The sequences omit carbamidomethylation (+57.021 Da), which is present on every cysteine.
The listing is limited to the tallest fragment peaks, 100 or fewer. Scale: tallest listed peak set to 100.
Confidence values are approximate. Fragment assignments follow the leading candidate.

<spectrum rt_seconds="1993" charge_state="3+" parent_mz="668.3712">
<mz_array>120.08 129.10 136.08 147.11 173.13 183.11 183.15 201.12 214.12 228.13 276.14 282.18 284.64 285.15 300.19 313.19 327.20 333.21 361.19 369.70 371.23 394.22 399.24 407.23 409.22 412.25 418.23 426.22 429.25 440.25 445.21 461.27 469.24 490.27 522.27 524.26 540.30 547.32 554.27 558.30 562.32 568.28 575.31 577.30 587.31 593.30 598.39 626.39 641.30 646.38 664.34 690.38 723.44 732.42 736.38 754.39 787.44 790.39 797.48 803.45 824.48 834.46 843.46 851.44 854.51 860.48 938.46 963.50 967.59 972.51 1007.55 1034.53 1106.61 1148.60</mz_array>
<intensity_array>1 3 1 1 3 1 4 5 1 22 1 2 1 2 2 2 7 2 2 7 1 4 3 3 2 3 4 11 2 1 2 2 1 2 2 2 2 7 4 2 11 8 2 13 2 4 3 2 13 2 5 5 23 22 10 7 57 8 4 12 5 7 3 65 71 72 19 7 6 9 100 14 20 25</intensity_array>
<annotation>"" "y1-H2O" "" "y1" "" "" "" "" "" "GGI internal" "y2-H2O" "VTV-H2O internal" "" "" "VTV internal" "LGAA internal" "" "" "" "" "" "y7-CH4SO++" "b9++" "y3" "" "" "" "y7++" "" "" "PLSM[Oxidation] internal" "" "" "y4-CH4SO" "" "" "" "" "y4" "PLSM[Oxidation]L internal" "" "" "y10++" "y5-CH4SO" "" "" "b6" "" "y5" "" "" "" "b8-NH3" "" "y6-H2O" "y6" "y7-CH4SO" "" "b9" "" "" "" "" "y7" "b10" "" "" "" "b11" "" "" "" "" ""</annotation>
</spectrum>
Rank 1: KVTVLGAAGGIGQPLSM[Oxidation]LM[Oxidation]K
Match confidence: 0.99
Alternatives: none found
Mods: oxidation on M17 and oxidation on M19
Theoretical neutral mass: 2002.0955 Da
Intensity explained: 44%
Bonds covered: 10 of 19
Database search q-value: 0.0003
Protein match: Malate dehydrogenase (PPAR00522_LOCUS17819, A0A6U0Y689)
Position in protein: 26-45
Precursor neutral mass: 2002.092 Da

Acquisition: The sample was sourced from Polytomella sp. SAG 198.80. Experimental condition: strain: SAG 198.80; material: cells; medium: HBP medium with butyrate (1 gC/L); time: exponential growth phase. The digest was prepared with trypsin. Mass spectrometer: Q Exactive HF.